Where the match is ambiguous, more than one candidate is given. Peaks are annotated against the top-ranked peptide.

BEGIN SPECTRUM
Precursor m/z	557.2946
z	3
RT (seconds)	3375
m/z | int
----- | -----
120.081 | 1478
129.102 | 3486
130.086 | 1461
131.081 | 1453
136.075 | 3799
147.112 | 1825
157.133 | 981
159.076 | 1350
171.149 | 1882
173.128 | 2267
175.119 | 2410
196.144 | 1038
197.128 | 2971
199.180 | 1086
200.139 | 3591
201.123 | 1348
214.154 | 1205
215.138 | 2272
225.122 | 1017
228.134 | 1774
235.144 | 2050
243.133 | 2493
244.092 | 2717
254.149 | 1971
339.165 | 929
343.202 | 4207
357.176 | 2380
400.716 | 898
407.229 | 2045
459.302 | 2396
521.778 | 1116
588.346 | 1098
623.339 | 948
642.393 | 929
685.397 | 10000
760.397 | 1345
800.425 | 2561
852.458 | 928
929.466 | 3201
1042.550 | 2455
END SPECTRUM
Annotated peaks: y1 at 175.119; y4 at 459.302; y5 at 588.346; y6 at 685.397; y6^2+ at 343.202; y7 at 800.425; y7^2+ at 400.716; y8 at 929.466; y9 at 1042.550; y9^2+ at 521.778; b2 at 159.076; b3-18 at 254.149; a2 at 131.081; int SL-28 at 173.128; int NL-28 at 200.139; int SL at 201.123; int LE-28 at 215.138; int LE-18 at 225.122; int NL at 228.134; int LE at 243.133; int EN at 244.092; int LEN-18 at 339.165; int LEN at 357.176
Candidates, best first:
1. ASLENLLEDPEGVKR - 99%
Mods: none | Molecular formula: C71H120N20O26 | Calculated mass: 1668.8683 Da | Mass error: -3.8 ppm | Intensity explained: 65% | Bonds covered: 8 of 14 | From protein: Regulator of G-protein signaling 10 (RGS10, O43665) | Organism: Homo sapiens | Order taken from the database: A1-S2, L3-L6, G12-K14

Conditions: Material from Homo sapiens was analysed. Sample details: clinical group: rheumatoid arthritis; material: CD4+ T cells; treatment: tocilizumab; time: 4 months; method: LC-MS/MS Q Exactive. Which fragmentation method? HCD.